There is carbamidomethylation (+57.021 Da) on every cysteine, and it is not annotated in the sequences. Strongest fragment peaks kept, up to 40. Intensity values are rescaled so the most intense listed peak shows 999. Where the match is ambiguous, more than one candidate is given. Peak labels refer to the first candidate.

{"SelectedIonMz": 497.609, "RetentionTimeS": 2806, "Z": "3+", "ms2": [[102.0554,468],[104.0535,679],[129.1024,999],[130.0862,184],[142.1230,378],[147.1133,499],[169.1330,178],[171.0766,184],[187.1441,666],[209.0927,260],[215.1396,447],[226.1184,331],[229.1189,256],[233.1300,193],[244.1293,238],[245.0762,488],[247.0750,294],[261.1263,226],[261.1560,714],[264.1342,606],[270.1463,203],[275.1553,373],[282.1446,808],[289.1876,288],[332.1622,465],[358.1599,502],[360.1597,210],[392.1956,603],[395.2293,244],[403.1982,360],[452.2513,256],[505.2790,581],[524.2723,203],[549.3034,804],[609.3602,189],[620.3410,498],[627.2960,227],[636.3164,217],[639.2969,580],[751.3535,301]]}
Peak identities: y1 at 147.11, y3 at 289.19, y4 at 452.25, y5 at 549.30, y5++ at 275.16, y6 at 620.34, b2 at 229.12, b3 at 358.16, y1-H2O at 129.10, y1-NH3 at 130.09, b6-H2O at 627.30, int(APY) at 332.16, int(APYA) at 403.20, imm. E at 102.06
Best candidate: IDELSSLIAPYAAK
P(correct): 0.99
Modified residues: none
Elemental formula: C68H111N15O22
Matched intensity: 38%
Observed mass: 1489.805 Da
Residues whose order the peaks leave open: I1-D2, L4-I8

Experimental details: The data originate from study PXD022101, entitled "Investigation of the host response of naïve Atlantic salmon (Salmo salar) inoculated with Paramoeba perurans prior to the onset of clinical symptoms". The sample was taken from Salmo salar. Enzyme: trypsin. MS instrument: Q Exactive | fragmentation: HCD.